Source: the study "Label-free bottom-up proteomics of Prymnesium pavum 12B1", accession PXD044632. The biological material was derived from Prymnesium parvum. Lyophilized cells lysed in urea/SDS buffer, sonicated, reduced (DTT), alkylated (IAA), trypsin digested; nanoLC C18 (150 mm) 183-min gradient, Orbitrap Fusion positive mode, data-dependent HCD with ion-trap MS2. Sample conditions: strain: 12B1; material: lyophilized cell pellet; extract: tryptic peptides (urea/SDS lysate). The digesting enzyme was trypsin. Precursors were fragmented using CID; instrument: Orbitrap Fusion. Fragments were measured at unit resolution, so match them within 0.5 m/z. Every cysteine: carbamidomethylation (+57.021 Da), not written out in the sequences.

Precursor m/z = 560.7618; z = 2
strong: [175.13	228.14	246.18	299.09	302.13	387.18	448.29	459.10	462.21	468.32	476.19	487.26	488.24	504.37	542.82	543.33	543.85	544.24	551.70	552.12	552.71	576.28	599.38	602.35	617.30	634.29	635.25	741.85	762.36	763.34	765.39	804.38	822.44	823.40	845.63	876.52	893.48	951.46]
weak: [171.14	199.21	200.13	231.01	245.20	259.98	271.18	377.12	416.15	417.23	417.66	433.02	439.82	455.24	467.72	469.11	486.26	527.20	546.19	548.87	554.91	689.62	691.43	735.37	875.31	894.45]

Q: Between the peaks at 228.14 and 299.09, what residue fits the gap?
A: It works out to 70.95, which fits alanine (A) (residue mass 71.04).

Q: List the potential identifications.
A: GGIAGMGEAMAR (very strong, 99%)

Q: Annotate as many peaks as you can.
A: 175.13 (y1), 246.18 (y2), 377.12 (y3), 448.29 (y4), 634.29 (y6), 765.39 (y7), 822.44 (y8), 893.48 (y9), 228.14 (b3), 299.09 (b4), 487.26 (b6), 875.31 (b10), 804.38 (y8-H2O), 271.18 (a4), 552.12 (prec-H2O²⁺), 488.24 (b6 13C), 635.25 (y6 13C), 823.40 (y8 13C), 894.45 (y9 13C)